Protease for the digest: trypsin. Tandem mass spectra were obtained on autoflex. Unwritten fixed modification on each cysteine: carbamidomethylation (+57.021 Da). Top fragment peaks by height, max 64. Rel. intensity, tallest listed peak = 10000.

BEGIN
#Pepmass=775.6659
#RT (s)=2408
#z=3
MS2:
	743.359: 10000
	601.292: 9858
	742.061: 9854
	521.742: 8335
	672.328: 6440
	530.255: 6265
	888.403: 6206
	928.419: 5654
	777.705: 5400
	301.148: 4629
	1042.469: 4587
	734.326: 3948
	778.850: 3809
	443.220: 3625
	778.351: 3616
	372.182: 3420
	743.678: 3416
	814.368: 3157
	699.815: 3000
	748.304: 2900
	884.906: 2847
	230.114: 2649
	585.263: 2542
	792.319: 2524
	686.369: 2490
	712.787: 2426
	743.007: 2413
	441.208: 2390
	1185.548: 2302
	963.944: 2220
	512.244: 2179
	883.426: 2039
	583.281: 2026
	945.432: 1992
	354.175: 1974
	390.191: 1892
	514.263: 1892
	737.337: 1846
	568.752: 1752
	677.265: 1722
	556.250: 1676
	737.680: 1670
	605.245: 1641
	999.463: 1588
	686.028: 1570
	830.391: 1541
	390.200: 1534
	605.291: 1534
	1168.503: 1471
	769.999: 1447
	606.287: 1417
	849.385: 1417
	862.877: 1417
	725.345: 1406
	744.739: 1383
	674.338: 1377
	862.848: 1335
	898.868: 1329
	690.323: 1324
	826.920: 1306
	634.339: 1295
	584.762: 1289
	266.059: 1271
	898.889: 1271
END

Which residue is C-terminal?
That is lysine (K).

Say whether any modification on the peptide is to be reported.
Yes, it has phosphorylation on S16.

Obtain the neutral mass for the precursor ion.
2323.976 Da, found by subtracting 1.00728 from the m/z and multiplying the difference by 3.

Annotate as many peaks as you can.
{"390.20": "y4", "605.29": "y7", "734.33": "y8", "888.40": "y10", "945.43": "y11", "1042.47": "y12", "521.74": "y12 2+", "605.25": "y13 2+", "677.27": "y15 2+", "712.79": "y16 2+", "748.30": "y17 2+", "862.85": "y20 2+", "230.11": "b3", "301.15": "b4", "372.18": "b5", "530.26": "b7", "601.29": "b8", "672.33": "b9", "743.36": "b10", "830.39": "b11", "443.22": "y5-H2O", "556.25": "y13-H3PO4 2+", "1168.50": "y14-H3PO4", "584.76": "y14-H3PO4 2+", "778.35": "y19-H3PO4 2+", "849.39": "y21-H3PO4 2+", "884.91": "y22-H3PO4 2+", "928.42": "y23-H3PO4 2+", "963.94": "y24-H3PO4 2+", "999.46": "y25-H3PO4 2+", "354.18": "b5-H2O", "441.21": "b6-H2O", "512.24": "b7-H2O", "583.28": "b8-H2O", "725.35": "b10-H2O", "883.43": "b12-H2O", "1185.55": "b16-H3PO4", "743.01": "precursor-H3PO4 3+", "770.00": "precursor-NH3 3+", "778.85": "y19-H3PO4 2+ isotope"}

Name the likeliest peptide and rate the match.
- SAAAASAAAASAASGS[Phospho]PGPGEGSAGGEK, 0.90
- SAAAASAAAASAAS[Phospho]GSPGPGEGSAGGEK, 0.05
These differ only in where the modification sits.

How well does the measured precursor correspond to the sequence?
The calculated m/z equals 775.6712; accordingly, the error equals -6.8 ppm.

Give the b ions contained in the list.
b3, b4, b5, b7, b8, b9, b10 and b11.

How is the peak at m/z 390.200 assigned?
For m/z 390.200, the assignment is y4: the last 4 residues (GGEK), charge 1+.